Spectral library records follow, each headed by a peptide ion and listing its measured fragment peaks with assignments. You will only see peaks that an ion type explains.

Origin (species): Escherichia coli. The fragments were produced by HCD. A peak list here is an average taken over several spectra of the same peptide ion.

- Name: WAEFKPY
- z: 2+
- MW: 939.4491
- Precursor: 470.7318
MZ, Relative, assignment
159.092, 100.0, imm(W)
279.134, 60.3, y2
70.066, 27.7, imm(P)
120.081, 22.6, imm(F)
230.129, 19.9, a2
84.081, 15.6, imm(K-NH3)
407.228, 11.6, y3
258.123, 8.8, b2
136.076, 8.3, imm(Y)
348.155, 7.3, internal-AEF
84.045, 6.0, imm(E-H2O)
462.218, 5.1, precursor-NH3(2+)
754.377, 4.4, y6
102.055, 3.9, imm(E)
683.339, 3.9, y5
554.297, 3.4, y4
665.329, 3.4, y5-H2O
182.081, 3.1, y1
387.202, 3.1, internal-EFK-H2O
405.213, 3.1, internal-EFK
387.166, 1.7, b3
Estimated probability: 0.99

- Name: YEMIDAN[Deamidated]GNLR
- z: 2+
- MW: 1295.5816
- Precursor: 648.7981
MZ, Relative, assignment
293.112, 100.0, b2
136.076, 74.9, imm(Y)
760.357, 62.5, y7
265.118, 61.0, a2
645.331, 40.7, y6
459.267, 35.1, y4
1004.481, 35.0, y9
873.442, 30.7, y8
574.294, 24.5, y5
217.137, 22.3, internal-MI-CO
175.119, 19.1, y1
424.153, 17.9, b3
104.053, 11.6, imm(M)
201.123, 7.6, internal-ID-CO
102.055, 6.8, imm(E)
360.158, 5.6, internal-MID
229.118, 5.6, internal-ID
245.131, 4.8, internal-MI
1133.521, 4.5, y10
557.270, 3.1, y5-NH3
261.090, 3.1, internal-EM
288.202, 2.8, y2
233.095, 2.6, internal-EM-CO
Estimated probability: 0.99

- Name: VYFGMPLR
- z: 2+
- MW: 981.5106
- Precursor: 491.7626
MZ, Relative, assignment
136.076, 100.0, imm(Y)
86.097, 68.8, imm(L/I)
72.081, 60.5, imm(V)
70.065, 47.5, imm(P)
235.144, 44.0, a2
720.386, 25.9, y6
120.081, 19.4, imm(F)
573.317, 19.2, y5
175.119, 18.5, y1
368.229, 16.2, y3-NH3
104.053, 11.8, imm(M)
385.255, 9.1, y3
183.149, 8.6, internal-PL-CO
263.138, 7.4, b2
211.144, 7.0, internal-PL
271.176, 4.3, y2-NH3
158.093, 3.7, y1-NH3
112.087, 3.0, imm(R-NH3)
205.097, 2.9, internal-FG
516.296, 2.8, y4
368.160, 2.4, internal-YFG
883.450, 2.4, y7
288.203, 2.1, y2
Estimated probability: 0.99

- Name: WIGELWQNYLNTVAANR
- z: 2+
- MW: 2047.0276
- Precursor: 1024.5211
MZ, Relative, assignment
1449.729, 100.0, y12
272.177, 97.2, a2
1263.650, 94.3, y11
1135.590, 88.5, y10
431.238, 55.9, y4
1748.882, 50.3, y15
858.484, 50.0, y8
159.092, 47.6, imm(W)
1021.547, 46.2, y9
745.398, 45.7, y7
486.236, 38.0, b4
1562.815, 37.1, y13
360.200, 28.5, y3
1246.624, 25.8, y11-NH3
175.120, 24.8, y1
631.355, 22.0, y6
530.307, 18.3, y5
458.241, 16.6, a4
289.163, 15.3, y2
599.319, 14.3, b5
357.193, 13.7, b3
228.135, 13.6, internal-LN
571.327, 12.5, a5
200.143, 11.7, internal-LN-CO
1432.704, 10.8, y12-NH3
1118.563, 10.8, y10-NH3
413.242, 10.7, internal-IGEL
201.124, 10.3, internal-TV
315.146, 9.3, internal-WQ
215.140, 9.1, internal-EL-CO
1016.015, 8.7, precursor-NH3(2+)
1731.857, 8.3, y15-NH3
728.370, 8.0, y7-NH3
1245.638, 7.9, y11-H2O
187.072, 7.4, internal-GE
243.135, 7.3, internal-EL
913.463, 7.2, b7
468.226, 6.8, b4-H2O
Estimated probability: 0.99